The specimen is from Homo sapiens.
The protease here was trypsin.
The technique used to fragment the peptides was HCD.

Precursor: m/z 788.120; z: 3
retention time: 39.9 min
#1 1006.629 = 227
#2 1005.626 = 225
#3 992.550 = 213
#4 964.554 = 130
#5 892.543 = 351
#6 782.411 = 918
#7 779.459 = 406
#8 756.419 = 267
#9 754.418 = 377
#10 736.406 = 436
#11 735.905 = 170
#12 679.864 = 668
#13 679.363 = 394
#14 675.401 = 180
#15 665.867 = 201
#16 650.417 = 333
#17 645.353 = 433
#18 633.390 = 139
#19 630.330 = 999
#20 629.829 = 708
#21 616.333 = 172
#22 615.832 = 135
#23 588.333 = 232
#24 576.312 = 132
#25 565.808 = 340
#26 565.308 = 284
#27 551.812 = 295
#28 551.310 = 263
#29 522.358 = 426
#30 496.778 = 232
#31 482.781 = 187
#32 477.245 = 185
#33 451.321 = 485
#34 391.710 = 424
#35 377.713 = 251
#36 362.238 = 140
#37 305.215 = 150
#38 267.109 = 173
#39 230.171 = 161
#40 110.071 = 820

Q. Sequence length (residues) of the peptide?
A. Its length is 16 residues.

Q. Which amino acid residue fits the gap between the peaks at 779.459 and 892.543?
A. Gap of 113.084 observed, consistent with residue mass 113.084 for leucine or isoleucine (L/I).

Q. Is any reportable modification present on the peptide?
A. Yes, namely a TMTpro tag on the N-terminus and a TMTpro tag on K16.

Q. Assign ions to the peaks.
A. 451.32 [y1+], 522.36 [y2+], 650.42 [y3+], 779.46 [y4+], 892.54 [y5+], 1005.63 [y6+], 362.24 [b1+], 588.33 [b3+], 645.35 [b4+], 782.41 [b5+], 391.71 [b5++], 992.55 [b7+], 496.78 [b7++], 565.31 [b8++], 629.83 [b9++], 679.36 [b10++], 735.91 [b11++], 633.39 [y3-NH3+], 754.42 [a5+], 964.55 [a7+], 267.11 [HE internal], 477.25 [PLHE internal], 576.31 [PLHEV internal], 110.07 [imm H], 305.22 [cleaved tag], 565.81 [b8++ isotope], 630.33 [b9++ isotope], 1006.63 [y6+ isotope]

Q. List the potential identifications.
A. {"(tmtpro)-GPEGHPLHEVLLEQAK(tmtpro)": "99%"}